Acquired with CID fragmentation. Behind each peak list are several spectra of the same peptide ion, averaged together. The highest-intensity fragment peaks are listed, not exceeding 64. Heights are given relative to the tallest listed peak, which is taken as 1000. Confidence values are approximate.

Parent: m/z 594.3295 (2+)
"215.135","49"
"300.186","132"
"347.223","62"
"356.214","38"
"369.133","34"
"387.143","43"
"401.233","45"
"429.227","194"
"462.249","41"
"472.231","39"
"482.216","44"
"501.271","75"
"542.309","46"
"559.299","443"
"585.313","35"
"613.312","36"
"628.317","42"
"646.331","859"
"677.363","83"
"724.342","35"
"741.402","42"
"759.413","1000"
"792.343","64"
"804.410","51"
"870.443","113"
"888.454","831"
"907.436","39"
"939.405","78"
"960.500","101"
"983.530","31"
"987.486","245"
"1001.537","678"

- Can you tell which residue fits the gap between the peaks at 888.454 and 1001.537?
  The gap comes to 113.083. The residue that fits is leucine or isoleucine (L/I), residue mass 113.084.

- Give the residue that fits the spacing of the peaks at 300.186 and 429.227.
  That is a gap of 129.041, so it matches glutamate (E) (residue mass 129.043).

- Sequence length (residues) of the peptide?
  11 residues in total.

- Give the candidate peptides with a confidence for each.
  SVLEISPDSIK
How sure: very high

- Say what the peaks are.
  759.413 (y7), 646.331 (y6), 888.454 (y8), 1001.537 (y9), 559.299 (y5), 429.227 (b4), 300.186 (b3), 870.443 (y8-18), 501.271 (y9^2+), 347.223 (y3), 542.309 (b5), 401.233 (a4), 387.143 (int. SPDS), 628.317 (y6-18), 741.402 (y7-18), 462.249 (y4), 356.214 (int. LEI), 585.313 (prec-18^2+), 983.530 (y9-18)

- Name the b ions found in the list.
  b3, b4 and b5.